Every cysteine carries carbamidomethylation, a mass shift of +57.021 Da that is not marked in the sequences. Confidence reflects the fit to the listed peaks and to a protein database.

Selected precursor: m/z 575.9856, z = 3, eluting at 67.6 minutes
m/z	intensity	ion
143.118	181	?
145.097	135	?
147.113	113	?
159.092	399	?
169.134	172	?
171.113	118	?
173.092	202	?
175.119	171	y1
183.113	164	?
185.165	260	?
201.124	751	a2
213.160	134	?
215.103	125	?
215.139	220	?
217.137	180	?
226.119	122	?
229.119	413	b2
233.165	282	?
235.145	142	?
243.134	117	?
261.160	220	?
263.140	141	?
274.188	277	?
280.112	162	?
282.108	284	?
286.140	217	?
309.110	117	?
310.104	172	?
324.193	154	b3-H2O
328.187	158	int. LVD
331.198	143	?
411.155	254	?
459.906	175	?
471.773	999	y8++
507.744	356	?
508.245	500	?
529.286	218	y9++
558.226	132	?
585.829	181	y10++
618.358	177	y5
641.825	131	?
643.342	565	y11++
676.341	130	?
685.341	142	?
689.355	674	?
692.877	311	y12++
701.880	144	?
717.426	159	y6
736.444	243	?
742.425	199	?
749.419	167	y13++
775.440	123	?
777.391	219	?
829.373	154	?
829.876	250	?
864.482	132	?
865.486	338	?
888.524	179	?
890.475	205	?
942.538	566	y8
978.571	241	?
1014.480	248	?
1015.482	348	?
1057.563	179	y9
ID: EVLVDIDPQVSDKLR
ID confidence: 0.99
Runners-up: -
Modified residues: none
Theoretical neutral mass: 1724.9309 Da
Precursor error: +2.4 ppm
Matched intensity: 33%
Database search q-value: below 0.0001
Organism: Cricetulus griseus
Measured neutral mass: 1724.935 Da

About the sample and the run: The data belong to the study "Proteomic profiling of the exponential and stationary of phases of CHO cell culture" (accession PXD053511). The sample derives from Cricetulus griseus. Experimental condition: strain: CHO-K1GS (non-antibody producing); material: cell pellet; medium: CD FortiCHO with 4 mM L-glutamine; treatment: cycloheximide before harvest; dose: 100 µg/ml for 5 min; time: 96 h (exponential phase). The peptides result from digestion with trypsin. Fragmentation: HCD; instrument: Orbitrap Eclipse.